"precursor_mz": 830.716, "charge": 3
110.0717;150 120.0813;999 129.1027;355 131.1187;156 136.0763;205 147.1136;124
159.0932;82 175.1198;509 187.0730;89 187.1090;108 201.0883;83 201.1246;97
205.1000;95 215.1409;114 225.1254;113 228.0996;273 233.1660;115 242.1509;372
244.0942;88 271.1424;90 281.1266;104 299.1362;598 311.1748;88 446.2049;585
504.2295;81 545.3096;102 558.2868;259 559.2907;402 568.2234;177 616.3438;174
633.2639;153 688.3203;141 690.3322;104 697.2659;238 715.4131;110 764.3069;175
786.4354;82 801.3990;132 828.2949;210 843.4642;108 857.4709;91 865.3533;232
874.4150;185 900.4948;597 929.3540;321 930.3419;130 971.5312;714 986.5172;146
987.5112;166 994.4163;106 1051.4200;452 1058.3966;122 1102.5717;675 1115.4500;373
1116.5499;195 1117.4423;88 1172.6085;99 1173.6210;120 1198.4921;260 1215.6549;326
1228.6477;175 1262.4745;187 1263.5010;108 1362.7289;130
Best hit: IQSVKTEAEELFGETMEM[+15.9949]MDR [0.55]; alternatively IQSVKTEAEELFGETMEMM[+15.9949]DR [0.45]
Positional isomers that this scan does not fully resolve.
Protein's organism: Homo sapiens; Measured neutral mass: 2489.126 Da
Labelled peaks (first sequence): 175.1198 y1, 568.2234 y4, 697.2659 y5, 828.2949 y6, 929.3540 y7, 1058.3966 y8, 1262.4745 y10, 242.1509 b2, 786.4354 b7, 857.4709 b8, 986.5172 b9, 558.2868 b10 2+, 1228.6477 b11, 633.2639 y5-CH4SO, 764.3069 y6-CH4SO, 865.3533 y7-CH4SO, 1051.4200 y9-CH4SO, 1198.4921 y10-CH4SO, 225.1254 b2-NH3, 311.1748 b3-H2O, 120.0813 imm F

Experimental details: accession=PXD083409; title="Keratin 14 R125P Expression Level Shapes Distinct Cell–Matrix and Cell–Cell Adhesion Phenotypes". In terms of species, the sample is from Homo sapiens. Recorded for this sample: material: integrin adhesion complexes from keratinocytes; time: 72 h culture; extract: DTBP-crosslinked integrin adhesion complex isolation, in-gel trypsin digestion. Peptides were produced with trypsin as the protease. The peptides were measured on Q Exactive HF.